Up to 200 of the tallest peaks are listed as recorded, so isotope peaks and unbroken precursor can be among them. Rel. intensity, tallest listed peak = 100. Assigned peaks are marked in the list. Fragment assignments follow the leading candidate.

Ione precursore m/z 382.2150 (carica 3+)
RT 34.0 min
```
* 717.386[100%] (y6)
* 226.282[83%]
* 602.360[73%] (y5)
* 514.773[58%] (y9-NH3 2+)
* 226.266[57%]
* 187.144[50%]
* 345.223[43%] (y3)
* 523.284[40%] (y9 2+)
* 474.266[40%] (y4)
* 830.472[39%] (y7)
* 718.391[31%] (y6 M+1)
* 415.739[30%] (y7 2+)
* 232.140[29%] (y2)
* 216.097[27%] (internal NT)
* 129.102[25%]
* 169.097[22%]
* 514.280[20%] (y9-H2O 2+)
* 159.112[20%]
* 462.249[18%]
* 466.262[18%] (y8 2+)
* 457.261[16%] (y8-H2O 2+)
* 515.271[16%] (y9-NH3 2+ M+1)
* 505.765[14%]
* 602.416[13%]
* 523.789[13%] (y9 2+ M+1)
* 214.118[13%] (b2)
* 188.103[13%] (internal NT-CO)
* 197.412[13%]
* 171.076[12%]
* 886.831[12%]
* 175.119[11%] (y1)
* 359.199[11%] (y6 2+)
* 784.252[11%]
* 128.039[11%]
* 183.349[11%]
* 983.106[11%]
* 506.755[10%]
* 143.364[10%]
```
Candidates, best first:
1) VNTLDKEIGR: 99%
Modifications: none | Elemental formula: C48H85N15O17 | Calculated monoisotopic mass: 1143.6248 Da | Residues whose order the peaks leave open: none

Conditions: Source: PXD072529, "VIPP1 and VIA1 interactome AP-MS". Species in the dataset: Synechocystis sp. PCC 6803 and Chlamydomonas reinhardtii. Recorded for this sample: extract: co-immunoprecipitation eluate, in-gel trypsin digest. The enzyme used for digestion was trypsin. The data were collected using HCD fragmentation.